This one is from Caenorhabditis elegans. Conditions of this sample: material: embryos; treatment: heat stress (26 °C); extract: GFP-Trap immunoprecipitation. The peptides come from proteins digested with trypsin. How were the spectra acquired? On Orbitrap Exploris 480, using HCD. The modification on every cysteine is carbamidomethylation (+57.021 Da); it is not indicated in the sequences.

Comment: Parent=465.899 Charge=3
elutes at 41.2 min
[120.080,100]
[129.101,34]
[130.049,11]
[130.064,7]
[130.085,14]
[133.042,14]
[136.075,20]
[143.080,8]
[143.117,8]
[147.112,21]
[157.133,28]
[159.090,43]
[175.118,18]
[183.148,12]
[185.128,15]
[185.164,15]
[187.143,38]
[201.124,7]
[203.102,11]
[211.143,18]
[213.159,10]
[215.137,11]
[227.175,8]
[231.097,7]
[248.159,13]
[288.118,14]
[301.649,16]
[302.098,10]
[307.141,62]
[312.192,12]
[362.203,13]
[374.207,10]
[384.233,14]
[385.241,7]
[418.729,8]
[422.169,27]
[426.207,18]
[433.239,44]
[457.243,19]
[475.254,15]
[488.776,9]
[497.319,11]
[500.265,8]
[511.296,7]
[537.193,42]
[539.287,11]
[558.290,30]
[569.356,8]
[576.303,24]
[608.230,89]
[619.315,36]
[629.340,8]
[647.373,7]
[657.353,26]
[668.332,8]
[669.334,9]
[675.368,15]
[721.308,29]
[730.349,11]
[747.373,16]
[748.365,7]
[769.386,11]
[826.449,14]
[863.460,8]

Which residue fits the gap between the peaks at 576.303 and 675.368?
Subtraction gives 99.065, which matches the residue mass of valine (V) (99.068).

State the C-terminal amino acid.
K = lysine.

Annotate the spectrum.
{"147.112": "y1+ +K", "307.141": "y2+ +C", "422.169": "y3+ +D", "537.193": "y4+ +D", "608.230": "y5+ +A", "721.308": "y6+ +L", "312.192": "b3+ +TPL", "475.254": "b4+ +Y", "576.303": "b5+ +T", "675.368": "b6+ +V", "129.101": "y1-H2O+", "130.085": "y1-NH3+", "457.243": "b4-H2O+", "558.290": "b5-H2O+", "657.353": "b6-H2O+", "647.373": "a6+", "302.098": "int ADD", "374.207": "int PLY", "385.241": "int TVLA", "133.042": "imm(C(cam))", "136.075": "imm(Y)"}

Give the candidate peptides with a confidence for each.
TPLYTVLADDCK (confidence 99%)

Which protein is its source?
Argonaute protein wago-1 (wago-1, Q21770), residues 850 to 861.

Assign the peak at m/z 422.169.
m/z 422.169, ion y3+, the last 3 residues (DCK), charge 1+.